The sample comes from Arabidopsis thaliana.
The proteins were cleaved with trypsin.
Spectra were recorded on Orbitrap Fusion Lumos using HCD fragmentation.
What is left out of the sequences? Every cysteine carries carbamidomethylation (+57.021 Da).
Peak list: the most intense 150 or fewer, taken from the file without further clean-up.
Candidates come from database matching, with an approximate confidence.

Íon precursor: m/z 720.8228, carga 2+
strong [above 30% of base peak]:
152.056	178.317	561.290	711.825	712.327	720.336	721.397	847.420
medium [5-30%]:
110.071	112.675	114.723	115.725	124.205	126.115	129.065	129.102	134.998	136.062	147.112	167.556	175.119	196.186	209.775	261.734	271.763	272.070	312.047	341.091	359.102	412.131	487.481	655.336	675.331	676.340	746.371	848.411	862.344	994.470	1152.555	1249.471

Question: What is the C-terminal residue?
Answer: K, that is, lysine.

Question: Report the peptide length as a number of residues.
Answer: 13 residues.

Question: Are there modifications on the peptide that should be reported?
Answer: None to report.

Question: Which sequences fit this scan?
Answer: QCSAFTANPTSEK
Assignment confidence: very high, 99%

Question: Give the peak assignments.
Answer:
y1-H2O 129.102
y1 147.112
b2-NH3 272.070
b3-NH3 359.102
y5 561.290
y6 675.331
y6 iso1 676.340
prec-H2O++ 711.825
prec-H2O++ iso1 712.327
y7 746.371
y8 847.420
b8-H2O 862.344
y9 994.470
y11 1152.555

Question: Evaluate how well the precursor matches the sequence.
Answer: Compared with the calculated m/z (720.8248), the error amounts to -2.8 ppm.

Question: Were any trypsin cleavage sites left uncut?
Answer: No, none.